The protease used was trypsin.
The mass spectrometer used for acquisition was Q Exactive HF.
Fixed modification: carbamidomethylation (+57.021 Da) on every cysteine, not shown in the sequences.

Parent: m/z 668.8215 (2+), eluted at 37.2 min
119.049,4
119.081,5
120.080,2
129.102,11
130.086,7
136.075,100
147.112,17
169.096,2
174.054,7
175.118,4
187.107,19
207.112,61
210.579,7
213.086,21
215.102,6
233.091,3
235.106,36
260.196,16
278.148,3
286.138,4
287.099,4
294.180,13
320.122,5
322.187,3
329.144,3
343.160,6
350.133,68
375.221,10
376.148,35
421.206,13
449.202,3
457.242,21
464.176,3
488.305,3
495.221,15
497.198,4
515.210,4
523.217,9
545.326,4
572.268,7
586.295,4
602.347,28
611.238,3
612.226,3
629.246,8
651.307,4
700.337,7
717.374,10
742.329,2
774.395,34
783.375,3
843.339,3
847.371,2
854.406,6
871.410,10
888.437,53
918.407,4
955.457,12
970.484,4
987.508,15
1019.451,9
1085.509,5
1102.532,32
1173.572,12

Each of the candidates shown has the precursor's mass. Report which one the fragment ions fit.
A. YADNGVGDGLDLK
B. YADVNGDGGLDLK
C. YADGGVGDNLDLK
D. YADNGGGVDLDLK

Best fit: B
b and y ions matched: 12 for A, 15 for B, 13 for C and 10 for D.

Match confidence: 99%
Fragment ions: 136.08 (Y immonium) | 350.13 (b3) | 207.11 (a2) | 888.44 (y9) | 235.11 (b2) | 774.40 (y8) | 1102.53 (y11) | 602.35 (y6) | 187.11 (internal DV-CO) | 147.11 (y1) | 260.20 (y2) | 987.51 (y10) | 421.21 (a4) | 1173.57 (y12) | 129.10 (y1-H2O) | 375.22 (y3) | 871.41 (y9-NH3) | 717.37 (y7) | 130.09 (y1-NH3) | 343.16 (internal DGGL) | 215.10 (internal DV) | 1085.51 (y11-NH3) | 287.10 (internal NGD) | 545.33 (y5) | 286.14 (internal ADV) | 970.48 (y10-NH3) | 488.31 (y4) | 449.20 (b4) | 329.14 (internal DVN)